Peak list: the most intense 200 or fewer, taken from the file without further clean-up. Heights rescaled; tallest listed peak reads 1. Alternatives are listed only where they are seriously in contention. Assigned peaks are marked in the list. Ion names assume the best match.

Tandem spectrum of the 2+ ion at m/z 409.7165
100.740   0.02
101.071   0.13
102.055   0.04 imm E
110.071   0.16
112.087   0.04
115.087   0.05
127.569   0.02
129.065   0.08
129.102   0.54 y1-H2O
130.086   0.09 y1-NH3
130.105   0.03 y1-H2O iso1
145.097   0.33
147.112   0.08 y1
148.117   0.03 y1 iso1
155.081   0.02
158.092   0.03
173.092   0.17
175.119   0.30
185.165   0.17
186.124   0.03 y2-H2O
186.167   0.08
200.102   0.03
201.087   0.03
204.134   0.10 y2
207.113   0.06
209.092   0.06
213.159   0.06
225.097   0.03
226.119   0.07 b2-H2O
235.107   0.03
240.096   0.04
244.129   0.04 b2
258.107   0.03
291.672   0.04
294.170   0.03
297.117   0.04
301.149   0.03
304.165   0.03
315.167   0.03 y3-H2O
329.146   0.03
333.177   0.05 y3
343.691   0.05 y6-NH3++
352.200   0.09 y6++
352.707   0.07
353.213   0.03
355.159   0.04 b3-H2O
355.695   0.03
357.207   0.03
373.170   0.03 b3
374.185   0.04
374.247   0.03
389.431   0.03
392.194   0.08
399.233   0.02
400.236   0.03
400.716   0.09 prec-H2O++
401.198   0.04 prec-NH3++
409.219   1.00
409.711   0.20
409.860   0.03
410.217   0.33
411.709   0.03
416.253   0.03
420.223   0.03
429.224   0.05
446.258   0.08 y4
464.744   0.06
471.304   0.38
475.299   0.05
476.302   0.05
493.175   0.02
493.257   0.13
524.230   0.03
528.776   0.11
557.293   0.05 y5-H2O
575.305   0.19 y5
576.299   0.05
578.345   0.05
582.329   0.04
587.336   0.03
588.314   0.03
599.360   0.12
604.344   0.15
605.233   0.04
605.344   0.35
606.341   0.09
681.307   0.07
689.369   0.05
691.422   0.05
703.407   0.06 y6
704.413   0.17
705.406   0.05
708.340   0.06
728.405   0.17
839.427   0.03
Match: DKELEGK [confident, 99%]
PTMs: none
Formula: C34H59N9O14
Precursor error: +0.4 ppm
Explained intensity: 22%
Bond coverage: 6 of 6
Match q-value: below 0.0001
Protein: PDZ domain-containing protein (Amuc_2107, B2UPN8)
Protein positions: 1101-1107
Species: Akkermansia muciniphila
Precursor neutral mass: 817.418 Da

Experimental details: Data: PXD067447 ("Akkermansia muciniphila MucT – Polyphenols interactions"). Species of origin: Akkermansia muciniphila ATCC BAA-835. The sample: strain: MucT (ATCC BAA-835); material: cells; medium: basal medium; treatment: vehicle control; time: 12 h. Protease used: trypsin. Instrument = Orbitrap Exploris 480; fragmentation = HCD.